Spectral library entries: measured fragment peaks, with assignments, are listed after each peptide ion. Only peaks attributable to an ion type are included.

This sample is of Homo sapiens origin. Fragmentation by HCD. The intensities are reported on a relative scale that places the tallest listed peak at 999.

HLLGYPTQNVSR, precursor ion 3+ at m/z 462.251
- Mz 110.072 Int 425 "Imm-H"
- Mz 136.076 Int 545 "Imm-Y"
- Mz 171.113 Int 87 "int LG"
- Mz 175.120 Int 159 "y1"
- Mz 181.097 Int 91 "int PT-H2O"
- Mz 199.109 Int 54 "int PT"
- Mz 223.156 Int 338 "a2"
- Mz 245.125 Int 71 "y2-NH3"
- Mz 251.151 Int 410 "b2"
- Mz 262.152 Int 224 "y2"
- Mz 284.198 Int 48 "int LLG"
- Mz 293.159 Int 66 "y5-H2O^2"
- Mz 346.224 Int 108 "b3-H2O"
- Mz 361.220 Int 208 "y3"
- Mz 364.235 Int 49 "b3"
- Mz 392.212 Int 92 "y7-H2O^2"
- Mz 401.214 Int 91 "y7^2"
- Mz 421.256 Int 301 "b4"
- Mz 456.247 Int 212 "precursor-H2O^3"
- Mz 458.235 Int 85 "y4-NH3"
- Mz 475.265 Int 675 "y4"
- Mz 556.326 Int 390 "a5"
- Mz 584.320 Int 999 "b5"
- Mz 586.297 Int 248 "y5-NH3"
- Mz 603.322 Int 575 "y5"
- Mz 686.360 Int 57 "y6-H2O"
- Mz 687.348 Int 58 "y6-NH3"
- Mz 704.370 Int 263 "y6"
- Mz 783.411 Int 277 "y7-H2O"
- Mz 801.425 Int 73 "y7"
- Mz 1003.497 Int 61 "y9-H2O"
Certainty: 99%

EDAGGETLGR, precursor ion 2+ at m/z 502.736
- Mz 129.066 Int 46 "int AG"
- Mz 159.077 Int 81 "int DA-CO"
- Mz 175.119 Int 156 "y1"
- Mz 186.087 Int 25 "int AGG"
- Mz 187.071 Int 86 "int DA"
- Mz 187.144 Int 31 "int TL-CO"
- Mz 215.114 Int 55 "y2-NH3"
- Mz 215.139 Int 20 "int TL"
- Mz 217.082 Int 171 "a2"
- Mz 227.066 Int 244 "b2-H2O"
- Mz 232.141 Int 267 "y2"
- Mz 244.093 Int 84 "int DAG"
- Mz 245.077 Int 254 "b2"
- Mz 288.119 Int 40 "a3"
- Mz 298.103 Int 164 "b3-H2O"
- Mz 307.666 Int 18 "y6-H2O^2"
- Mz 315.130 Int 22 "int AGGE"
- Mz 316.115 Int 16 "b3"
- Mz 328.199 Int 46 "y3-NH3"
- Mz 336.178 Int 26 "y7-H2O^2"
- Mz 345.140 Int 39 "int GGET"
- Mz 345.225 Int 197 "y3"
- Mz 355.125 Int 134 "b4-H2O"
- Mz 412.147 Int 51 "b5-H2O"
- Mz 428.262 Int 23 "y4-H2O"
- Mz 429.243 Int 26 "y4-NH3"
- Mz 446.272 Int 579 "y4"
- Mz 557.304 Int 71 "y5-H2O"
- Mz 575.315 Int 230 "y5"
- Mz 614.327 Int 61 "y6-H2O"
- Mz 632.336 Int 542 "y6"
- Mz 671.347 Int 85 "y7-H2O"
- Mz 672.331 Int 21 "y7-NH3"
- Mz 689.358 Int 999 "y7"
- Mz 742.384 Int 19 "y8-H2O"
- Mz 760.395 Int 559 "y8"
- Mz 875.421 Int 136 "y9"
Certainty: 99%

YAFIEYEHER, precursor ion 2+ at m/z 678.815
- Mz 102.056 Int 149 "Imm-E"
- Mz 110.072 Int 392 "Imm-H"
- Mz 120.081 Int 799 "Imm-F"
- Mz 136.076 Int 756 "Imm-Y"
- Mz 175.119 Int 228 "y1"
- Mz 207.113 Int 507 "a2"
- Mz 219.113 Int 77 "int AF"
- Mz 233.165 Int 310 "int FI-CO"
- Mz 235.108 Int 643 "b2"
- Mz 261.161 Int 142 "int FI"
- Mz 304.163 Int 77 "y2"
- Mz 382.178 Int 274 "b3"
- Mz 441.221 Int 228 "y3"
- Mz 488.231 Int 89 "y7^2"
- Mz 561.761 Int 124 "y8^2"
- Mz 570.263 Int 204 "y4"
- Mz 597.283 Int 113 "y9^2"
- Mz 733.324 Int 552 "y5"
- Mz 862.369 Int 999 "y6"
- Mz 975.454 Int 455 "y7"
- Mz 1122.521 Int 419 "y8"
- Mz 1193.556 Int 119 "y9"
Certainty: 99%

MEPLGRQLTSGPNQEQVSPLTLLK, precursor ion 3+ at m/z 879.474
- Mz 101.071 Int 116 "Imm-Q"
- Mz 104.054 Int 135 "Imm-M"
- Mz 129.103 Int 554 "y1-H2O"
- Mz 147.113 Int 618 "y1"
- Mz 183.149 Int 351 "int PL-CO"
- Mz 187.144 Int 198 "y3^2"
- Mz 211.144 Int 164 "int PL"
- Mz 212.103 Int 364 "int PN"
- Mz 233.096 Int 586 "a2"
- Mz 260.196 Int 120 "y2"
- Mz 261.090 Int 579 "b2"
- Mz 373.281 Int 140 "y3"
- Mz 474.331 Int 172 "y4"
- Mz 490.814 Int 139 "y9-H2O^2"
- Mz 684.466 Int 532 "y6"
- Mz 725.402 Int 154 "y13-NH3^2"
- Mz 733.914 Int 474 "y13^2"
- Mz 755.370 Int 194 "b14^2"
- Mz 762.427 Int 113 "y14^2"
- Mz 771.496 Int 999 "y7"
- Mz 870.575 Int 626 "y8"
- Mz 925.493 Int 162 "b8"
- Mz 998.615 Int 422 "y9"
- Mz 1026.548 Int 213 "b9"
- Mz 1113.565 Int 144 "b10"
- Mz 1127.660 Int 445 "y10"
- Mz 1170.593 Int 155 "b11"
- Mz 1188.646 Int 362 "y22^2"
Certainty: 99%